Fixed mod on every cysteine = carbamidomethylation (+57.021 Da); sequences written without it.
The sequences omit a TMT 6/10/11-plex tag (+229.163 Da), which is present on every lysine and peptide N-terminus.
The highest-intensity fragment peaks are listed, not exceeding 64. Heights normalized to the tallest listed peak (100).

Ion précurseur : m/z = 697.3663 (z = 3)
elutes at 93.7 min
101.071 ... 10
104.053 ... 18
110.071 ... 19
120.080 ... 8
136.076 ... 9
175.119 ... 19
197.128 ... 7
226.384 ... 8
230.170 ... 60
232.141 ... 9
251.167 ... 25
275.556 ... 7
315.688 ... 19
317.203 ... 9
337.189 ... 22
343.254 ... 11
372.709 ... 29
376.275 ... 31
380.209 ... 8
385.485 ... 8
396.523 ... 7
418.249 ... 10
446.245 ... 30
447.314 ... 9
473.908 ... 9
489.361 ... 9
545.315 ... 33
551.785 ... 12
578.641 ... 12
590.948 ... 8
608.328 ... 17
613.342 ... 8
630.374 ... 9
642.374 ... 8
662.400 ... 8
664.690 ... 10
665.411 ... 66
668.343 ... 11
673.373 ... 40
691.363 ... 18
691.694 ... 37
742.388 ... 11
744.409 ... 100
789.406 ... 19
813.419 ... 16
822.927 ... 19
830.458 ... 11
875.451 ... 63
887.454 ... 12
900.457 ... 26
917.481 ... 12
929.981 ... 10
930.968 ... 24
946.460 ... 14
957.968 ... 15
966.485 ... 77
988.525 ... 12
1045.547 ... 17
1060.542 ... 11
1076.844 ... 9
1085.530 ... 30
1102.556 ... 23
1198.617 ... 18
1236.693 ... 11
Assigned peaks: y1 175.119 | y2 232.141 | y4++ 251.167 | y5 630.374 | y5++ 315.688 | y6++ 380.209 | y8 917.481 | y10 1102.556 | y10++ 551.785 | y11++ 608.328 | y15++ 822.927 | y16++ 887.454 | b1 317.203 | b2 446.245 | b3 545.315 | b4 673.373 | b5 744.409 | b6 875.451 | b7 988.525 | b8 1045.547 | b15++ 929.981 | y5-NH3 613.342 | y6-NH3 742.388 | y7-NH3 813.419 | y8-NH3 900.457 | y10-NH3 1085.530 | y11-NH3 1198.617 | a2 418.249 | precursor-H2O+++ 691.363 | precursor-NH3+++ 691.694 | Q immonium 101.071 | M immonium 104.053 | whole tag 230.170
Sequences that fit:
* SEVQAMLGQSAEELRGR	near certain, 99%
Modified residues: only the fixed ones | Elemental formula: C83[13C]4H149N26[15N]O30S | Calculated monoisotopic mass: 2089.0789 Da | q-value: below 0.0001 | Protein's organism: Felis catus | Measured neutral mass: 2089.077 Da

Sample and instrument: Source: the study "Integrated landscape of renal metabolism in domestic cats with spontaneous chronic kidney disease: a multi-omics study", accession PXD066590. In terms of species, the sample is from Felis catus. The sample: material: kidney medulla. Digest: trypsin. The instrument used was Orbitrap Fusion Lumos.